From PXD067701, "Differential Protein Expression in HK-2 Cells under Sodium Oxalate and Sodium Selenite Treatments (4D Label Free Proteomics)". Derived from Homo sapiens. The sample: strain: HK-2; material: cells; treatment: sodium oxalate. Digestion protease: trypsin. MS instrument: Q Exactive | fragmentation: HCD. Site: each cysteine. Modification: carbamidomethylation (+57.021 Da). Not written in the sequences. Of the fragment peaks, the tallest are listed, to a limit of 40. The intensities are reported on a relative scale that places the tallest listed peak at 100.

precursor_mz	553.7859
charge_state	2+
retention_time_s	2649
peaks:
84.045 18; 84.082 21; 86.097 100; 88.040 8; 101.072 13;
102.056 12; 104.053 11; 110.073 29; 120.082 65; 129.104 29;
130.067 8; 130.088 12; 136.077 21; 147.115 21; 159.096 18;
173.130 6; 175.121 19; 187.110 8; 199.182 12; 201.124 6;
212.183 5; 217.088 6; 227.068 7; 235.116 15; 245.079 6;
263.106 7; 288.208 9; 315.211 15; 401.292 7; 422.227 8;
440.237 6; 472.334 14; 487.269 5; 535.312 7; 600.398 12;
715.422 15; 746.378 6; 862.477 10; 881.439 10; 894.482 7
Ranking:
1. EDFDQALLR: 99%
Modified residues: none; Molecular formula: C48H75N13O17; Theoretical neutral mass: 1105.5404 Da; Share of listed intensity explained: 54%; Cleavages seen: 7 of 8; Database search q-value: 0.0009; Protein's organism: Homo sapiens
Matched peaks: 84.045 -> E-H2O immonium, 86.097 -> L/I immonium, 88.040 -> D immonium, 101.072 -> Q immonium, 102.056 -> a1, 120.082 -> F immonium, 175.121 -> y1, 217.088 -> a2, 227.068 -> b2-H2O, 245.079 -> b2, 263.106 -> internal DF, 288.208 -> y2, 401.292 -> y3, 472.334 -> y4, 600.398 -> y5, 715.422 -> y6, 862.477 -> y7